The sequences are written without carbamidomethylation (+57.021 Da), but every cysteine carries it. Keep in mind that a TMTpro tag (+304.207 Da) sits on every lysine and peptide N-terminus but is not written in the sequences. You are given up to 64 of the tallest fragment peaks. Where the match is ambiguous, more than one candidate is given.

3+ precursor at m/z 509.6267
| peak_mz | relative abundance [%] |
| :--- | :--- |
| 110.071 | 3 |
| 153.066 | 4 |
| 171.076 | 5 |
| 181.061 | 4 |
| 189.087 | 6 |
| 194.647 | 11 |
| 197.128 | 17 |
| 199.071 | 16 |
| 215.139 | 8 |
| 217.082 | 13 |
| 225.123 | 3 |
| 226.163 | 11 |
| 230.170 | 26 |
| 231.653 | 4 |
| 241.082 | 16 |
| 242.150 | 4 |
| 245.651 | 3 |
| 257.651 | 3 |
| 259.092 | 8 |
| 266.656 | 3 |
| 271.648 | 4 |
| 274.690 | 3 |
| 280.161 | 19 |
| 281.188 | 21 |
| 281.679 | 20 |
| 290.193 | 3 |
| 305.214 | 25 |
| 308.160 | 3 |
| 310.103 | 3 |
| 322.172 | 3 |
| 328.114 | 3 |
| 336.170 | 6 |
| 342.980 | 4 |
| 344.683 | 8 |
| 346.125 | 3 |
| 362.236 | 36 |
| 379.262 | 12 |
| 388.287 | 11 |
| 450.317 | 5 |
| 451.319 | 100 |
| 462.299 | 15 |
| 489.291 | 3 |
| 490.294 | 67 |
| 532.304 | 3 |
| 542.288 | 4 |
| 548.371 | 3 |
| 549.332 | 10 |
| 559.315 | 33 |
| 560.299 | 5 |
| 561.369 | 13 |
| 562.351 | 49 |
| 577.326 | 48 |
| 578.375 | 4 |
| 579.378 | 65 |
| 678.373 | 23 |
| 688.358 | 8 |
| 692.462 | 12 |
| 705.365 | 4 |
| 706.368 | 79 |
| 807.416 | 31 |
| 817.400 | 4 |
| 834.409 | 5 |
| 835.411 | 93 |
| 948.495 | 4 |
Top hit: GQSEEIQK (prob. 0.99)
Molecular formula: C53[13C]14H113N13[15N]4O22
Theoretical neutral mass: 1525.8597 Da
Share of listed intensity explained: 79%
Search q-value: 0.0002
Source protein: Large ribosomal subunit protein eL24 (RPL24, P83731)
Taxon: Homo sapiens
Neutral mass: 1525.858 Da
Peak assignments: 451.319 (y1), 226.163 (y1^2+), 579.378 (y2), 290.193 (y2^2+), 692.462 (y3), 362.236 (b1), 490.294 (b2), 577.326 (b3), 706.368 (b4), 835.411 (b5), 948.495 (b6), 561.369 (y2-H2O), 562.351 (y2-NH3), 281.679 (y2-NH3^2+), 559.315 (b3-H2O), 560.299 (b3-NH3), 688.358 (b4-H2O), 817.400 (b5-H2O), 462.299 (a2), 549.332 (a3), 678.373 (a4), 807.416 (a5), 189.087 (int SE-CO), 199.071 (int SE-H2O), 217.082 (int SE), 241.082 (int EE-H2O), 242.150 (int IQ), 259.092 (int EE), 328.114 (int SEE-H2O), 346.125 (int SEE), 305.214 (whole tag)

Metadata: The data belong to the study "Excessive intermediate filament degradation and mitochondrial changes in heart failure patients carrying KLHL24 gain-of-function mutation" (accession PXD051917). Source species: Homo sapiens. Proteolysis was carried out with trypsin. Instrument: Orbitrap Exploris 480, HCD.